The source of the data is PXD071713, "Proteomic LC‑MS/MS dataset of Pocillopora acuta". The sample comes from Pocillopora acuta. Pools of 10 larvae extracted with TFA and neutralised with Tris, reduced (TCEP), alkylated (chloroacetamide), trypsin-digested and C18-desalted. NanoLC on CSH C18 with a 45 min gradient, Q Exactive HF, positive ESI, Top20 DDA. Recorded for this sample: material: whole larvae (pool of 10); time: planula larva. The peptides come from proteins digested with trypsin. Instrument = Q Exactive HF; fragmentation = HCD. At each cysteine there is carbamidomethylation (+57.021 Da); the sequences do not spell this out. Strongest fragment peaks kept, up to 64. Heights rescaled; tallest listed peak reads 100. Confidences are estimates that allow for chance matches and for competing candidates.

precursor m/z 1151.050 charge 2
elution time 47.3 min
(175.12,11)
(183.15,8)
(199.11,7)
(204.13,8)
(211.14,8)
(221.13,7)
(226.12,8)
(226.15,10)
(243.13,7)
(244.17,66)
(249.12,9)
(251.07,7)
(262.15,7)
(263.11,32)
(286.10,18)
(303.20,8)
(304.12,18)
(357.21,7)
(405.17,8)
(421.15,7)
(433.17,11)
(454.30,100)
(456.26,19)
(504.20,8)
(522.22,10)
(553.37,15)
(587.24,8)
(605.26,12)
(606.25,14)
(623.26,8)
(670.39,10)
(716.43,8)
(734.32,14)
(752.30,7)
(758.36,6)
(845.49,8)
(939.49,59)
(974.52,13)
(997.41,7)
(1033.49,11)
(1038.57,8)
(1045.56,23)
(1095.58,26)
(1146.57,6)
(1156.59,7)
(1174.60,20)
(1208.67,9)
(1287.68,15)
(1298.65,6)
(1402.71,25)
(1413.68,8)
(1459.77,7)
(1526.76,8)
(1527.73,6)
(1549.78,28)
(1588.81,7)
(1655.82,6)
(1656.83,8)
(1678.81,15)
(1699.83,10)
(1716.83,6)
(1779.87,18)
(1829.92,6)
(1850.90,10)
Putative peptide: SDTFATEFDLEAEEYVPLPK - very strong
Chemical formula: C105H153N21O37; Bonds covered: 15 of 19; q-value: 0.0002; Precursor neutral mass: 2300.085 Da; Residues the ladder does not order: S1-T3, P17-L18, P19-K20
Fragment matches: internal-PL-28 183.15, internal-PL 211.14, internal-TF-28 221.13, y2-18 226.15, internal-LE 243.13, y2 244.17, internal-TF 249.12, b3-18 286.10, b3 304.12, b4-18 433.17, y4 454.30, b5-18 504.20, b5 522.22, y5 553.37, b6-18 605.26, b6 623.26, y6 716.43, b7 752.30, y7 845.49, y8 974.52, y9 1045.56, y10-18 1156.59, y10 1174.60, y11 1287.68, y12 1402.71, y13 1549.78, y14 1678.81, y15 1779.87, y16 1850.90